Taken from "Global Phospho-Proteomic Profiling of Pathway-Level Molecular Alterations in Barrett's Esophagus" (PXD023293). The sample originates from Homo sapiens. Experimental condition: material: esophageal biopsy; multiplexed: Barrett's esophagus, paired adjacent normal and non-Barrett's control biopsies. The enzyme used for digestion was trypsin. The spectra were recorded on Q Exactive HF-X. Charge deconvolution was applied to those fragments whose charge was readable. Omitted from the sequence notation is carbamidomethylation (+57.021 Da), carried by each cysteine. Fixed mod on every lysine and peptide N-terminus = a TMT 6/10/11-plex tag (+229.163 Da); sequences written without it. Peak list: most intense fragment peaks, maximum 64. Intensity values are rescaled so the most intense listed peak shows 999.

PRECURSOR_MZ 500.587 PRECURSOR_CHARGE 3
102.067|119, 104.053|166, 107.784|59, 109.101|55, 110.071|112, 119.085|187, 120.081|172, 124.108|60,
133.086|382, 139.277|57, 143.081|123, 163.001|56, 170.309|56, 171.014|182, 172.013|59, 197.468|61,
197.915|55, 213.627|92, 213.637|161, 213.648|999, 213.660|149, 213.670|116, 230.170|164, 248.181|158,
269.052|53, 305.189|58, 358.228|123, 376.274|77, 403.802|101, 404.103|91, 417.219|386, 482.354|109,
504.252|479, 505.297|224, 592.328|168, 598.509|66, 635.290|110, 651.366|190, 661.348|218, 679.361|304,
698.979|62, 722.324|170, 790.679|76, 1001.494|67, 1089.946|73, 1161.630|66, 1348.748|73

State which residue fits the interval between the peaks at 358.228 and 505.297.
The spacing comes out at 147.069. That corresponds to phenylalanine (F), residue mass 147.068.

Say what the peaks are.
417.219 y5, 504.252 y6, 635.290 y7, 722.324 y8, 358.228 b2, 505.297 b3, 592.328 b4, 679.361 b5, 661.348 b5-H2O, 651.366 a5, 104.053 Imm-M, 120.081 Imm-F, 230.170 whole tag

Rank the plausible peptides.
#1 GAFSSVSMSGGAGR - 99%

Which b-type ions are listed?
b2, b3, b4 and b5.